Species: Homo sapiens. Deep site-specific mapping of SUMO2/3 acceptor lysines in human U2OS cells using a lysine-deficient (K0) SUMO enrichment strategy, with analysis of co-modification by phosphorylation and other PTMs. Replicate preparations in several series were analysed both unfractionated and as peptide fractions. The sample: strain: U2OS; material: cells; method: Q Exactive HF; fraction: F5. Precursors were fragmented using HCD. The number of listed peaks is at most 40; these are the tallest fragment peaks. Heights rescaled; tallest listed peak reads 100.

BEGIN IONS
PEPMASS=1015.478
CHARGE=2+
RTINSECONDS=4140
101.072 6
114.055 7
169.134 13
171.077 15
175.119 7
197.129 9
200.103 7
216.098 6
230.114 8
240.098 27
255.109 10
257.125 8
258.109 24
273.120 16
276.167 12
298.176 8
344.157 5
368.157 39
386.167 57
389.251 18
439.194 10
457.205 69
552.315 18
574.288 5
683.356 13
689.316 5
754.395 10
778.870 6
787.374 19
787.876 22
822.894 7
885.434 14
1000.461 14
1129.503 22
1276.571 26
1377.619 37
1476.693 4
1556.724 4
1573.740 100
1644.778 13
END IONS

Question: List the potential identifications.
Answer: (ac)-AGSQAPVTFEDMAMYLTR (99%)

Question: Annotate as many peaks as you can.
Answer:
mz,ion
1573.740,y13
457.205,b5
386.167,b4
368.157,b4-H2O
1377.619,y11
240.098,b3-H2O
258.109,b3
787.876,y13^2+i
1129.503,y9
787.374,y13^2
552.315,y4
389.251,y3
273.120,internal-GSQ
171.077,b2
1000.461,y8
885.434,y7
1644.778,y14
683.356,y5
169.134,internal-PV-CO
276.167,y2
754.395,y6
255.109,internal-GSQ-H2O
439.194,b5-H2O
197.129,internal-PV
230.114,a3
298.176,internal-PVT
200.103,internal-QA
822.894,y14^2
114.055,b1
175.119,y1
216.098,internal-SQ
101.072,immonium Q
574.288,internal-PVTFE
344.157,internal-GSQA
689.316,y11^2
1476.693,y12
1556.724,y13-NH3